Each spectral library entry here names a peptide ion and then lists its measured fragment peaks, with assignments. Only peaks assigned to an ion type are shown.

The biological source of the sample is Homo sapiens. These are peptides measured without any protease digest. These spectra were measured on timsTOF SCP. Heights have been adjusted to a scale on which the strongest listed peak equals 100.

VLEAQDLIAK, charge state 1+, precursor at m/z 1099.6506
342.1980	14% = b3
413.2500	29% = b4
444.1740	29% = internal EAQD
444.3210	34% = y4
541.2960	19% = b5
559.3490	43% = y5
638.3200	18% = b6-H2O
656.3280	100% = b6
741.4160	26% = y7-NH3
769.4170	57% = b7
How sure: 98%

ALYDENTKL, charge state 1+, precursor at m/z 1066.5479
361.2420	47% = y3
463.2230	54% = b4
475.2910	84% = y4
522.1860	62% = internal YDEN
592.2680	63% = b5
604.3280	43% = y5
688.2880	31% = b6-H2O
719.3650	100% = y6
790.3470	65% = b7-NH3
807.3710	61% = b7
995.5230	32% = y8
How sure: 99%

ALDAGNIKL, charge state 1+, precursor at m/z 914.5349
300.1570	13% = b3
358.1390	14% = internal DAGN
371.1930	9% = b4
428.2190	18% = b5
470.3000	5% = y4-NH3
487.3270	17% = y4
514.2690	5% = a6
524.2530	6% = b6-H2O
525.2330	39% = b6-NH3
527.3120	6% = y5-NH3
542.2590	66% = b6
543.2540	13% = b6 isotope
544.3490	33% = y5
615.3820	61% = y6
627.3460	45% = a7
655.3430	100% = b7
713.3920	6% = y7-NH3
730.4120	31% = y7
896.5160	12% = p-H2O
How sure: 99%